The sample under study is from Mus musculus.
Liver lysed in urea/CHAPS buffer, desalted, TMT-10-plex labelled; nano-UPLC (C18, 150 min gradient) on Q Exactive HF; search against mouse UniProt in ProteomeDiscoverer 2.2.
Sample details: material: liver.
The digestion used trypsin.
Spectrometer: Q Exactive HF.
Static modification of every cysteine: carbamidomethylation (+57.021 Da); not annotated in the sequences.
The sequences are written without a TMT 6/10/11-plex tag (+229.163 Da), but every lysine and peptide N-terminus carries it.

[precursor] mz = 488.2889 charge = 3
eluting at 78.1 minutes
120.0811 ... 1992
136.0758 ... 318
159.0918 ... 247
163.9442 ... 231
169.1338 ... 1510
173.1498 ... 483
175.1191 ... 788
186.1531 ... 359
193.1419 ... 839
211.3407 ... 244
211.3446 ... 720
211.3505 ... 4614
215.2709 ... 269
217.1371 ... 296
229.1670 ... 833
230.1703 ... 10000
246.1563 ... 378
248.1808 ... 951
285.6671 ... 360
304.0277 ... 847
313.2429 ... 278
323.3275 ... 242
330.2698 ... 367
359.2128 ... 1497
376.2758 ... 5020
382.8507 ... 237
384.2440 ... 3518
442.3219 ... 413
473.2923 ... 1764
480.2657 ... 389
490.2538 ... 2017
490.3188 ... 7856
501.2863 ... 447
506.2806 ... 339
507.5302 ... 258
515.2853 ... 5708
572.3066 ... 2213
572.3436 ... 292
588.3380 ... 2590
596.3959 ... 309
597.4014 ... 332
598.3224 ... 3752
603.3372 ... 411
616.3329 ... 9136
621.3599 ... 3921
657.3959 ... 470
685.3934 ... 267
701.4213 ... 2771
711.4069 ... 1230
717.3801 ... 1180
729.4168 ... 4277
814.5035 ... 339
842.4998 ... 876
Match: PGMTLLMNK
Assignment confidence: 99%
Precursor error: -0.3 ppm; Matched intensity: 71%; Residues whose order the peaks leave open: P1-G2
Explained peaks: 376.2758 y1; 490.3188 y2; 621.3599 y3; 384.2440 b2; 515.2853 b3; 616.3329 b4; 729.4168 b5; 842.4998 b6; 473.2923 y2-NH3; 359.2128 y4-NH3++; 598.3224 b4-H2O; 711.4069 b5-H2O; 588.3380 a4; 701.4213 a5; 814.5035 a6; 230.1703 intact tag